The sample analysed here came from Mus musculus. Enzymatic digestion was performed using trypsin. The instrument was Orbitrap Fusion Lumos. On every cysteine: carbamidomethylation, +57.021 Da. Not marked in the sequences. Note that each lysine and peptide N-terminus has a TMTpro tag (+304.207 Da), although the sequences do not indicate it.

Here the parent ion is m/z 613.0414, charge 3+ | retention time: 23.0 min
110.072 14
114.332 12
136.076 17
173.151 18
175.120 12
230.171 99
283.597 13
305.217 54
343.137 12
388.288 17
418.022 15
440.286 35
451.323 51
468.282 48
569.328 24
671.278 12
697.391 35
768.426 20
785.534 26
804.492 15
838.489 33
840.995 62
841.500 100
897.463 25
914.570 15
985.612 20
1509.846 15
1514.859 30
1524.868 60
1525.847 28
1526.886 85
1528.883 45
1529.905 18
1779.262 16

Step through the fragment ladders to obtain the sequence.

The 3+ precursor ion, m/z 613.0414, has neutral mass 1836.102 Da.

From the N-terminus, the b series, with one proton (1.007) as its origin:
b1 468.282: +467.275 = Y with the terminal +304.21
b2 569.328: +101.046 = T
b3 697.391: +128.063 = Q
b4 768.426: +71.035 = A
b5 897.463: +129.037 = E
The gap from the last b ion to the whole peptide (MH+, less water) is 921.64, which corresponds to an unassigned stretch

From these steps alone: YTQAE[921.64 Da].

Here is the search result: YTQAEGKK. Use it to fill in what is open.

GK(+304.21)K(+304.21) weighs 921.626, for the gap of 921.64.
Peptide mass: 1836.093 Da (calculated).

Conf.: 99%
Marked peaks: 136.076 is Y immonium, 305.217 is intact tag, 440.286 is a1, 451.323 is y1, 468.282 is b1, 569.328 is b2, 697.391 is b3, 768.426 is b4, 897.463 is b5